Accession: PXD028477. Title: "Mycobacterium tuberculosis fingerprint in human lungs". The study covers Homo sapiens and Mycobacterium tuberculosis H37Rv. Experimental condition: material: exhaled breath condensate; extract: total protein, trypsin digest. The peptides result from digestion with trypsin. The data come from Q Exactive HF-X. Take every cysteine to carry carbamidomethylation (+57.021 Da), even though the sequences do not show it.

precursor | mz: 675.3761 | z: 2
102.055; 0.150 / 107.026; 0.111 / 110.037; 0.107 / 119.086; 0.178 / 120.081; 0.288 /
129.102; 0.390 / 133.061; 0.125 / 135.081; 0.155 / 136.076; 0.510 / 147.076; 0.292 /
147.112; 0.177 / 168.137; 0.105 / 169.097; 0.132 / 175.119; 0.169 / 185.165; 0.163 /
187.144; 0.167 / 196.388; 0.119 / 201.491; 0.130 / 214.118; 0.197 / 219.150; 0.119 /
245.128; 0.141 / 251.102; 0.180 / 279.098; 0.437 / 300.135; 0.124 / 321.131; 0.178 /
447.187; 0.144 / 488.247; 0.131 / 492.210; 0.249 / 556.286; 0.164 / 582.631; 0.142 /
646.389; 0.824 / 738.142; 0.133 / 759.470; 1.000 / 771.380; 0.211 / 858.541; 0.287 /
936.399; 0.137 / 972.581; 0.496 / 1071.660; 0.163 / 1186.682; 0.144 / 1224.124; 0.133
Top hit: YDVNVIGITLSR
Confidence in the match: 60%
Next best: YDVNVIGLTLSR - 35%
Annotation for the leading candidate:
136.08 immonium Y
175.12 y1
214.12 internal-VN
245.13 y2-NH3
251.10 a2
279.10 b2
492.21 b4
646.39 y6
759.47 y7
858.54 y8
972.58 y9
1071.66 y10
1186.68 y11